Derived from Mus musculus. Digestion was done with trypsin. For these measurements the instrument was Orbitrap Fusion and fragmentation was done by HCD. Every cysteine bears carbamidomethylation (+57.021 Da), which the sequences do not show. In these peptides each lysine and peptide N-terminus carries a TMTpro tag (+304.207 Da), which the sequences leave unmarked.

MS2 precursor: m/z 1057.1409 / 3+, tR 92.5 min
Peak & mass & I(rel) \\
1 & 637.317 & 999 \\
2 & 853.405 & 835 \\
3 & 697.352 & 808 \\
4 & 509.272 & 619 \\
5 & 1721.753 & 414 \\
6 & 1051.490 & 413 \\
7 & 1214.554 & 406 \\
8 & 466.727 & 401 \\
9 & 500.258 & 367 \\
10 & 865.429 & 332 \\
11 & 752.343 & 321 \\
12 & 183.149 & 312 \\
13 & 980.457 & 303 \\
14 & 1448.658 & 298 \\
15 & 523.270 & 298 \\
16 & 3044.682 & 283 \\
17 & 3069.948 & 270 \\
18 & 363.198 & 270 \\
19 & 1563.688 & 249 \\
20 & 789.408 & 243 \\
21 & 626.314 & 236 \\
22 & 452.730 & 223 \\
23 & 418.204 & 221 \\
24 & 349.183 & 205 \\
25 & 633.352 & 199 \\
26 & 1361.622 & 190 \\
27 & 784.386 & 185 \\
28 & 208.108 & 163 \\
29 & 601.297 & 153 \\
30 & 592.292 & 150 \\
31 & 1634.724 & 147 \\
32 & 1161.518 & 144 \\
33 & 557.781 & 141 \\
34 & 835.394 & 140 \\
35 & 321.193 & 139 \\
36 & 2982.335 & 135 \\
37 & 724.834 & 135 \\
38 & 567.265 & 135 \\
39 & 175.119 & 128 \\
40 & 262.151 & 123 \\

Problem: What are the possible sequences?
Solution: SSM(+15.99)ASS(+79.97)PISSISADSFYADIDHHTSR, high, 98%

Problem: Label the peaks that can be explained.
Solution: 637.317: y5, 853.405: b6-H3PO4, 697.352: b4, 1721.753: b14, 1051.490: y9, 1214.554: y10, 500.258: y4, 865.429: y7, 752.343: y6, 980.457: y8, 1448.658: b11, 363.198: y3, 1563.688: y13, 626.314: b3, 633.352: b4-CH4SO, 1361.622: y11, 784.386: b5, 1634.724: y14, 1161.518: b8, 724.834: y12++, 175.119: y1, 262.151: y2